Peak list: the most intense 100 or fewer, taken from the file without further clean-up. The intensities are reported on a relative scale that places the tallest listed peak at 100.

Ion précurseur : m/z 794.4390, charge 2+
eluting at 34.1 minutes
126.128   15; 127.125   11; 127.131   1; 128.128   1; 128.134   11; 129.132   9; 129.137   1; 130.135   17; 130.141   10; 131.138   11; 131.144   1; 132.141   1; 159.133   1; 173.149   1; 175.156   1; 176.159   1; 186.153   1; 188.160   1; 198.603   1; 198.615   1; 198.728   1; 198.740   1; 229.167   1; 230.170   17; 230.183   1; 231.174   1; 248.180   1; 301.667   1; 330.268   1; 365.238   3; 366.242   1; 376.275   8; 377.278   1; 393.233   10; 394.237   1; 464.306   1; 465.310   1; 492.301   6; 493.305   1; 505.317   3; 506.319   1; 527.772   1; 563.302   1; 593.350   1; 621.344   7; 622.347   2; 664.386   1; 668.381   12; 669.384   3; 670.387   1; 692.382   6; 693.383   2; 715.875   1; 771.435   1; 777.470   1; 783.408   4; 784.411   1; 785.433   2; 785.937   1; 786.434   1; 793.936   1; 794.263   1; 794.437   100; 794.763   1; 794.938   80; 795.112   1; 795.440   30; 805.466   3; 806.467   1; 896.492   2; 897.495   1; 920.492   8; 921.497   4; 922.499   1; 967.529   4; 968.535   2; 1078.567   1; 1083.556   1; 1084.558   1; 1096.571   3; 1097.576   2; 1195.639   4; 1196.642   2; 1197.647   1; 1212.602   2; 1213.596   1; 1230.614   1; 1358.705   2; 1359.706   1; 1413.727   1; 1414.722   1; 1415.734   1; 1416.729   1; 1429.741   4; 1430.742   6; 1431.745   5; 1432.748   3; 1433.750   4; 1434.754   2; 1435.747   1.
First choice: (tmt)-YVEAIDYEK(tmt)
Confidence: very strong, 99%
Modifications: a TMT 6/10/11-plex tag on the N-terminus and a TMT 6/10/11-plex tag on K9 | Molecular formula: C68[13C]8H116N12[15N]2O22 | Calculated mass: 1586.8598 Da | Explained intensity: 91% | Order taken from the database: none
Annotation: 376.275 = y1, 505.317 = y2, 668.381 = y3, 783.408 = y4, 896.492 = y5, 967.529 = y6, 1096.571 = y7, 1195.639 = y8, 393.233 = b1, 492.301 = b2, 621.344 = b3, 692.382 = b4, 805.466 = b5, 920.492 = b6, 1083.556 = b7, 1212.602 = b8, 1078.567 = y7-H2O, 365.238 = a1, 464.306 = a2, 593.350 = a3, 664.386 = a4, 777.470 = a5, 785.433 = p-H2O 2+, 794.437 = p 2+, 230.170 = intact tag, 126.128 = reporter, 127.125 = reporter, 127.131 = reporter, 128.128 = reporter, 128.134 = reporter, 129.132 = reporter, 129.137 = reporter, 130.135 = reporter, 130.141 = reporter, 131.138 = reporter, 131.144 = reporter, 132.141 = reporter isotope, 231.174 = intact tag isotope, 366.242 = a1 isotope, 377.278 = y1 isotope, 394.237 = b1 isotope, 465.310 = a2 isotope, 493.305 = b2 isotope, 506.319 = y2 isotope, 622.347 = b3 isotope, 669.384 = y3 isotope, 670.387 = y3 2nd isotope, 693.383 = b4 isotope, 784.411 = y4 isotope, 785.937 = p-H2O 2+ isotope, 786.434 = p-H2O 2+ 2nd isotope, 794.938 = p 2+ isotope, 795.440 = p 2+ 2nd isotope, 806.467 = b5 isotope, 897.495 = y5 isotope, 921.497 = b6 isotope, 922.499 = b6 2nd isotope, 968.535 = y6 isotope, 1084.558 = b7 isotope, 1097.576 = y7 isotope, 1196.642 = y8 isotope, 1197.647 = y8 2nd isotope, 1213.596 = b8 isotope

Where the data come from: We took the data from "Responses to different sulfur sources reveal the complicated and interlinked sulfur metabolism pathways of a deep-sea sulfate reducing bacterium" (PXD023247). Derived from Oceanidesulfovibrio marinus. Experimental condition: run type: fraction series; strain: CS1; material: cells. Enzyme: trypsin. Mass spectrometer Q Exactive Plus, fragmentation HCD.